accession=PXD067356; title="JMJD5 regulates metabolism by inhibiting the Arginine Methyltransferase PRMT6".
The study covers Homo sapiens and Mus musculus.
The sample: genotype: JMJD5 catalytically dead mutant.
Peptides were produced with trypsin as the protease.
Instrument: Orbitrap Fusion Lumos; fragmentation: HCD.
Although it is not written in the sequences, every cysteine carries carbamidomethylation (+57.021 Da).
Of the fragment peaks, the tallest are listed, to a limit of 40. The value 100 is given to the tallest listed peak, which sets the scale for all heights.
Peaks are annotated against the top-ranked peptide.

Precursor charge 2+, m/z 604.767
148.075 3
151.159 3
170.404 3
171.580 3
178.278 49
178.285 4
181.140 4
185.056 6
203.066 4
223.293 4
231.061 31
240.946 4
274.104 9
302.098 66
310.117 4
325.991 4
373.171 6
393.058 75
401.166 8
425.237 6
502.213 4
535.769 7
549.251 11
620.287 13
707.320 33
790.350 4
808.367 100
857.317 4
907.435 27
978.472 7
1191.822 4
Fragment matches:
m/z 203.066: a_2
m/z 231.061: b_2
m/z 274.104: a_3
m/z 302.098: b_3
m/z 373.171: a_4
m/z 401.166: b_4
m/z 502.213: b_5
m/z 549.251: y_5
m/z 620.287: y_6
m/z 707.320: y_7
m/z 790.350: y_8-H2O
m/z 808.367: y_8
m/z 907.435: y_9
m/z 978.472: y_10
Top hit: DDAVTSAGSEEK (prob. 99%)
PTMs: none | Calculated mass: 1207.5204 Da | Share of listed intensity explained: 64% | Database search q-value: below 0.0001 | Neutral mass: 1207.519 Da | Order taken from the database: G8-K12